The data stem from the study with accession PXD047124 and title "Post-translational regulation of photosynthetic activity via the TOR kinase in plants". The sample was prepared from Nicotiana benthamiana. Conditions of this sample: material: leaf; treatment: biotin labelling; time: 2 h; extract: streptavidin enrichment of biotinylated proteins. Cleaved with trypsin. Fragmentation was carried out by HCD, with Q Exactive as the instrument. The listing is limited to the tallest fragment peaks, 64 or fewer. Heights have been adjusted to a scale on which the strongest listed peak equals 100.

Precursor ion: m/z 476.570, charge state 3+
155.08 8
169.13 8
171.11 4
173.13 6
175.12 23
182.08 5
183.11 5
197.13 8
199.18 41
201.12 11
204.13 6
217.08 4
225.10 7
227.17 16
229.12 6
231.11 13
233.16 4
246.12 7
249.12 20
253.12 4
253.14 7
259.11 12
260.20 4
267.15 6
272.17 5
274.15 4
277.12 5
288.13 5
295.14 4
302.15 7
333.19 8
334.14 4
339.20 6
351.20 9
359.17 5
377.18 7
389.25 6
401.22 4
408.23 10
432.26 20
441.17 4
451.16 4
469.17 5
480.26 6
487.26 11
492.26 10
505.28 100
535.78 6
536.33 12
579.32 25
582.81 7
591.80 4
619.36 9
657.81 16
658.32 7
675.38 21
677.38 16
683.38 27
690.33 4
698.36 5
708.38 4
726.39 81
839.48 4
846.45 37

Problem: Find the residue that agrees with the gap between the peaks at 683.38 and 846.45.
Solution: The observed gap, 163.07, agrees with the residue mass of tyrosine (Y), 163.06.

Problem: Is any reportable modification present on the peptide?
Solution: No, there is none to report.

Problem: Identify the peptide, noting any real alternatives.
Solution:
* LDESHYFFTLR 99%

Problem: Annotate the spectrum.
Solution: 175.12 -> y1, 201.12 -> a2, 229.12 -> b2, 333.19 -> y5-18^2, 389.25 -> y3, 469.17 -> DESH internal, 492.26 -> y7^2, 535.78 -> y8^2, 657.81 -> y10^2, 683.38 -> y5, 846.45 -> y6